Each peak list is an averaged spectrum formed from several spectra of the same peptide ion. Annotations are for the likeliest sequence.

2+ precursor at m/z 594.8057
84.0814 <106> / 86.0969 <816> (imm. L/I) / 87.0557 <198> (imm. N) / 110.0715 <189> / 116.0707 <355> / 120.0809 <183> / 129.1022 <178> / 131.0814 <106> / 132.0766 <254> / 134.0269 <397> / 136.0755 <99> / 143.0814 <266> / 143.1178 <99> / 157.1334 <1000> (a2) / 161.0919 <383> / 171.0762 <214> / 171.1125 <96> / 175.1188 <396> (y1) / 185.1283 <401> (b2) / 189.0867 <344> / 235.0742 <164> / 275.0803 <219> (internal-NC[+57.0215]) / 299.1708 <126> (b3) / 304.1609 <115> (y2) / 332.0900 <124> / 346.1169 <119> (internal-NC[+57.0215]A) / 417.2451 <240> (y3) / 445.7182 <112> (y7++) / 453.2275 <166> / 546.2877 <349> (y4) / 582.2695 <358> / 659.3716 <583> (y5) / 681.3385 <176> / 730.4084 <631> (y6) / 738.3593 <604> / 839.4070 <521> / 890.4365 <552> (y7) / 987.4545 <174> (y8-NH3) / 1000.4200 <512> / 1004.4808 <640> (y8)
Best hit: ALNC[+57.0215]ALELER, probability 99%
Elemental formula: C49H85N15O17S
Calculated monoisotopic mass: 1187.5969 Da
Share of listed intensity explained: 53%
Protein match: Carbamoyl phosphate synthase large chain (carB, P00968)
Position in protein: 95-104

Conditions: This sample is of Escherichia coli origin. The data were collected using HCD fragmentation.